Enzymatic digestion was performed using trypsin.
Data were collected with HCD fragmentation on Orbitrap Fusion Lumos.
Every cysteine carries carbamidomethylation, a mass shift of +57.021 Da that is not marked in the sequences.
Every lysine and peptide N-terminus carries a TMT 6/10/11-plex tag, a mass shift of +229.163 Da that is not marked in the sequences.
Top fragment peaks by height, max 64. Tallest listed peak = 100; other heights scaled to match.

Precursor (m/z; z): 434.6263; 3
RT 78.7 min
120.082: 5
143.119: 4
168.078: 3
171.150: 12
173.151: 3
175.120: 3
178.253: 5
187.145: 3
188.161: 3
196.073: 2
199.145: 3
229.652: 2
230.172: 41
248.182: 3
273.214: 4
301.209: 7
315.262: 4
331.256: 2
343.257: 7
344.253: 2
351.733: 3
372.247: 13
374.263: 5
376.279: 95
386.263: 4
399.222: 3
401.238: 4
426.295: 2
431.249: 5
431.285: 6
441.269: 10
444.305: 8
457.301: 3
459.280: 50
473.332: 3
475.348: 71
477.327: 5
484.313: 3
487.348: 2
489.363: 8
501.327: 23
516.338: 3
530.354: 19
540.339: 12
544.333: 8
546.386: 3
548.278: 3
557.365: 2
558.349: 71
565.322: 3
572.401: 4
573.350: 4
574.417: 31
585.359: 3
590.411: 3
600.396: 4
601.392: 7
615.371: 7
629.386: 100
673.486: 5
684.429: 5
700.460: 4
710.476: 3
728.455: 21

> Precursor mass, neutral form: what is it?
That works out to 1300.857 Da: (m/z − 1.00728) × 3.

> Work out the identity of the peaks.
ion	m/z
y1 +K	376.28
y2 +V	475.35
y3 +V	574.42
y4 +V	673.49
b1 +A	301.21
b2 +A	372.25
b3 +S	459.28
b4 +V	558.35
b5 +A	629.39
b6 +V	728.46
y7-NH3++	457.30
b3-H2O	441.27
b4-H2O	540.34
a1	273.21
a2	344.25
a3	431.29
a4	530.35
a5	601.39
a6	700.46
int(VV-CO)	171.15
int(VV)	199.15
tag ion	230.17

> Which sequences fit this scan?
* AASVAVVVK (99%)

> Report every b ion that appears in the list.
b1, b2, b3, b4, b5 and b6.